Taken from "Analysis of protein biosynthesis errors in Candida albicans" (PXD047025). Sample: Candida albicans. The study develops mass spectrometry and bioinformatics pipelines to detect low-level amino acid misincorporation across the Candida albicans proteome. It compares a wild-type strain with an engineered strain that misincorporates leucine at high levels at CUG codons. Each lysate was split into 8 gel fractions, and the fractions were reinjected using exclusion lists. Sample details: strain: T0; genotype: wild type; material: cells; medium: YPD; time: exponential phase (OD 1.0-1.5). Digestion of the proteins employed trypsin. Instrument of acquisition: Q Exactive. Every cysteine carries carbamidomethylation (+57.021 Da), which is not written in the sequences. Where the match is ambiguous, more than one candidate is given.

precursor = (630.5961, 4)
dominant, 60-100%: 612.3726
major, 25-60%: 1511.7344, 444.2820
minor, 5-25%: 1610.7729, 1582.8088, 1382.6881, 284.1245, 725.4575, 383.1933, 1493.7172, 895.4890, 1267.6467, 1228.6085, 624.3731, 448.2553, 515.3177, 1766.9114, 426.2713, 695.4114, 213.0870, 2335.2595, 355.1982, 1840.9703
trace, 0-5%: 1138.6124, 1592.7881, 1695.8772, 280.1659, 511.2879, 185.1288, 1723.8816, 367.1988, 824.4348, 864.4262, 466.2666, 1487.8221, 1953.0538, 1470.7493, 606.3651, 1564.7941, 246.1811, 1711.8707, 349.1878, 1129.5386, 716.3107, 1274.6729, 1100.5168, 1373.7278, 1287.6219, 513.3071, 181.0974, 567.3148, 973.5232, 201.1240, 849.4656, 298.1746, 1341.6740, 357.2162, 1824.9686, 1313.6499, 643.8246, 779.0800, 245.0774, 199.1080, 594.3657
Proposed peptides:
- ALPDAVKIAEAKDEDEVIPAPTVK (prob. 90%)
Calculated monoisotopic mass: 2518.3530 Da
Precursor error: +0.9 ppm
Intensity explained: 52%
From protein: Small ribosomal subunit protein uS3 (RPS3, A0A1D8PSV5)
Annotated peaks: y6 612.3726, y4 444.2820, int(PDA) 284.1245, y7 725.4575, int(PDAV) 383.1933, int(PDAVKI) 624.3731, y5 515.3177, y4-H2O 426.2713, b7 695.4114, int(PD) 213.0870, y22 2335.2595, int(PDAVK) 511.2879, b2 185.1288, int(PAPT) 367.1988, int(PAPTV) 466.2666, y18 1953.0538, y2 246.1811, y16 1711.8707, int(PT-H2O) 181.0974, b6 567.3148, int(TV) 201.1240, y6-NH3++ 298.1746, y17 1824.9686, y22+++ 779.0800, int(DE) 245.0774, int(PT) 199.1080, y6-H2O 594.3657